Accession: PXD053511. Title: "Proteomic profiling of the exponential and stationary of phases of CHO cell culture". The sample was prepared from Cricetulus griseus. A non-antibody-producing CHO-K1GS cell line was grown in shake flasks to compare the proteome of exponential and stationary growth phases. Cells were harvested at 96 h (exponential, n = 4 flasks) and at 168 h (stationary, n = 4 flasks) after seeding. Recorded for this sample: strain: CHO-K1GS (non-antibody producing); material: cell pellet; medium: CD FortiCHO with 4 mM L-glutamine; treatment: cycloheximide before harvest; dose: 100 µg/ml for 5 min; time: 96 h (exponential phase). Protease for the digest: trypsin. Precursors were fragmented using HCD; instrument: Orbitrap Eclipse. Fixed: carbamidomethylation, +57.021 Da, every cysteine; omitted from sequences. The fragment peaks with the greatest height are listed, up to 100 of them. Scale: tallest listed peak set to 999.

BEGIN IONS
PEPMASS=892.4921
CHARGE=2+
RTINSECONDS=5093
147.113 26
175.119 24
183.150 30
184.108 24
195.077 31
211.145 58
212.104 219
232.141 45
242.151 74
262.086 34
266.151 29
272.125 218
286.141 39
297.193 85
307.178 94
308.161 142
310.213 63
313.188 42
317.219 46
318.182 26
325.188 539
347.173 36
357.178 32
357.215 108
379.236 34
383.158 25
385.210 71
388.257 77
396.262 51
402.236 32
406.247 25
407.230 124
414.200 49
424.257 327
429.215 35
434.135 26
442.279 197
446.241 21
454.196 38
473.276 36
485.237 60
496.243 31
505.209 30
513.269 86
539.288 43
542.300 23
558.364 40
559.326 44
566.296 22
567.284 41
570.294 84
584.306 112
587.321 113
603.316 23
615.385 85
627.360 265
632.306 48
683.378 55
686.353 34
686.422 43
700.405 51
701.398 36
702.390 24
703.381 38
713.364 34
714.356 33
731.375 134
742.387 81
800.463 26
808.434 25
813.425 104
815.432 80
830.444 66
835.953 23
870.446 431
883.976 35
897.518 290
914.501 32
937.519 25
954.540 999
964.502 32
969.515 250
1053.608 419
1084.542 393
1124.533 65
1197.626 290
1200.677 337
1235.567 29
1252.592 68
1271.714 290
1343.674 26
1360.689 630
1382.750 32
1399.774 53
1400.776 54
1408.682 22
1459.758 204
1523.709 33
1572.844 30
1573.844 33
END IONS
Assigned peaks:
  147.113 y1
  242.151 internal LQ
  272.125 b3
  286.141 internal GDL
  313.188 internal LQA
  317.219 y3
  318.182 internal AFV
  347.173 internal QAF
  357.178 internal DLQ
  357.215 a4
  385.210 b4
  388.257 y4
  414.200 internal GDLQ
  446.241 internal QAFV
  496.243 b5-NH3
  513.269 b5
  558.364 y6
  566.296 b6-H2O
  567.284 b6-NH3
  584.306 b6
  615.385 y7
  686.422 y8
  703.381 a7
  713.364 b7-H2O
  731.375 b7
  800.463 y9
  813.425 b8-NH3
  830.444 b8
  870.446 b9-NH3
  883.976 p-NH3^2
  897.518 y10
  937.519 y11-NH3
  954.540 y11
  1053.608 y12
  1200.677 y13
  1271.714 y14
  1382.750 y15-NH3
  1399.774 y15
  1400.776 y15 13C
Peptide candidates: {"VGDLQAFVGPNAGGIAGLK": "99%"}
Formula: C80H130N22O24
Precursor error: +3.8 ppm
Explained intensity: 45%
Bond coverage: 14 of 18
Neutral mass: 1782.970 Da
Order not fixed by the main ion series: V1-D3, G14-I15, G17-L18
Looks chimeric with: NPLVYLDVGADGQPLGR, 2+, precursor 892.47. Ions: y1 175.119, b2 212.104, y2 232.141, b3 325.188, b4 424.257, y4 442.279, b5 587.321, y6 627.360, b6 700.405, y7 742.387, b7 815.432, b8 914.501, y10 969.515, y11 1084.542, y12 1197.626, y13 1360.689, y14 1459.758, y15 1572.844